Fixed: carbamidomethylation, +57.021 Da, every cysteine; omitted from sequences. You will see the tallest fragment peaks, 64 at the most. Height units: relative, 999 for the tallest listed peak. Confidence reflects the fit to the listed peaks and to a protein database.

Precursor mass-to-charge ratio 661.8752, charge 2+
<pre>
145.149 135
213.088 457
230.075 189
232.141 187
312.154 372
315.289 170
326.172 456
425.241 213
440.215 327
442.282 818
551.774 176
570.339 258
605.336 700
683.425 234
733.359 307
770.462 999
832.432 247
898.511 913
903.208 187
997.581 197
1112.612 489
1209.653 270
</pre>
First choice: IPDVQSLQPIGR (prob. 0.99)
Molecular formula: C58H99N17O18
Mass error: +0.3 ppm
Residues whose order the peaks leave open: P9-I10, G11-R12
Marked peaks: 213.09 [internal PD]; 232.14 [y2]; 312.15 [internal PDV]; 326.17 [b3]; 425.24 [b4]; 440.22 [internal PDVQ]; 442.28 [y4]; 570.34 [y5]; 605.34 [y11^2]; 683.43 [y6]; 770.46 [y7]; 898.51 [y8]; 997.58 [y9]; 1112.61 [y10]; 1209.65 [y11]

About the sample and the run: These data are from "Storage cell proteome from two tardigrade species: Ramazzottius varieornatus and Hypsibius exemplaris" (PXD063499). Species listed for the study: Ramazzottius varieornatus and Hypsibius exemplaris. Recorded for this sample: material: storage cells; treatment: starved 48 h. Proteins were digested with trypsin. Instrument and fragmentation method: Orbitrap Exploris 480, HCD.